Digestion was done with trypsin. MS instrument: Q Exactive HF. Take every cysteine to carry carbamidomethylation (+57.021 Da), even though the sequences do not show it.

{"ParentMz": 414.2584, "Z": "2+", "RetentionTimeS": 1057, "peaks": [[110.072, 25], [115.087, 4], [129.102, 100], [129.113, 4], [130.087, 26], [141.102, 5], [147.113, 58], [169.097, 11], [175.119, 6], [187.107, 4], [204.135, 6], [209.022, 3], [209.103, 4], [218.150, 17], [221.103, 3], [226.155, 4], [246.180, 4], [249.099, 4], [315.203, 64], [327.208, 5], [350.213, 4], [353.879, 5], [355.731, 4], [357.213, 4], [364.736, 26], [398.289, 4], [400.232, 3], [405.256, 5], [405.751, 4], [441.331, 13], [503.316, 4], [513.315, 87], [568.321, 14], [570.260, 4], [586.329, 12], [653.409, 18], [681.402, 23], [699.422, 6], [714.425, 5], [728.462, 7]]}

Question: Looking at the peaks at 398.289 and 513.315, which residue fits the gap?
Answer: Gap 115.026: aspartate (D), residue mass 115.027.

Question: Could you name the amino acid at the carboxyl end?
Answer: K, that is, lysine.

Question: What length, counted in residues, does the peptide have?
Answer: 7 residues long.

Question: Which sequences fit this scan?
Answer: IKRDPAK
Estimated confidence: near certain

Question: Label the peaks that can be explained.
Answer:
y1: 147.113
y2: 218.150
y3: 315.203
y5: 586.329
y6: 714.425
b3: 398.289
b4: 513.315
b6: 681.402
y1-18: 129.102
y1-17: 130.087
y5-18: 568.321
a6: 653.409
parent-18(2+): 405.256
PA-28 internal: 141.102
PA internal: 169.097
KRD internal: 400.232
immonium R: 129.113

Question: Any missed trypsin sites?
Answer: No cut occurred after K2 and R3, so the count is 2.